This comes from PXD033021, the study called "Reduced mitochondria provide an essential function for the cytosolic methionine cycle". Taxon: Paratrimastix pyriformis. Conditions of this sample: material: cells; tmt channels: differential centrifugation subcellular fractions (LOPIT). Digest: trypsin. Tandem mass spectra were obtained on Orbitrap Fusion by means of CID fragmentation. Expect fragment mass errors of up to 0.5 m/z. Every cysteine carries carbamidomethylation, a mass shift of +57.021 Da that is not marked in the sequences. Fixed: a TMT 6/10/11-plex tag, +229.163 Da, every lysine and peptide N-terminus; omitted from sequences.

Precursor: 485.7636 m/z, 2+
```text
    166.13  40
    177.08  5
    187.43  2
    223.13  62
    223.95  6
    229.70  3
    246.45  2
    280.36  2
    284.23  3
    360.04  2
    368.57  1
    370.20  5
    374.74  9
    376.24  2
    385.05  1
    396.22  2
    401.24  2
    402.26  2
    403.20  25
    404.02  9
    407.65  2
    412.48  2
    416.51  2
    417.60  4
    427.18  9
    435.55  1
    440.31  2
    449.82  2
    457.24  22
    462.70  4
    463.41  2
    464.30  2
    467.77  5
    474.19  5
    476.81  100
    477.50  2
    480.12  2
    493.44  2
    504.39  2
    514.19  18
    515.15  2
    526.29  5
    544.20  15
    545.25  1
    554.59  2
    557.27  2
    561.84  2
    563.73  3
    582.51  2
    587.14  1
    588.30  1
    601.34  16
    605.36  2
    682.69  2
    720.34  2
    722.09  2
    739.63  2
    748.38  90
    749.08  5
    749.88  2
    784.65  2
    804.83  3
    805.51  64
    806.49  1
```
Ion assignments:
y1 +F	166.13
y2 +G	223.13
y3 +F	370.20
y4 +G	427.18
y5 +S	514.19
b3 +AGV	457.24
b4 +S	544.20
b5 +G	601.34
b6 +F	748.38
b7 +G	805.51
b4-H2O	526.29
precursor-H2O++	476.81
y5 M+1	515.15
b4 M+1	545.25
b7 M+1	806.49
Match: AGVSGFGF
Match probability: 99%
Modifications: only the fixed ones | Formula: C43[13C]4H68N9[15N]O12 | Mass error: +0.4 ppm | Bonds covered: 5 of 7 | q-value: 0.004 | Protein: Narbonolide/10-deoxymethynolide synthase PikA1 (PAPYR_8948, A0ABQ8U9J5) | Residues: 14057-14064 | Protein's organism: Paratrimastix pyriformis | Measured neutral mass: 969.513 Da | Specificity: one end was not made by the enzyme | Order taken from the database: A1-V3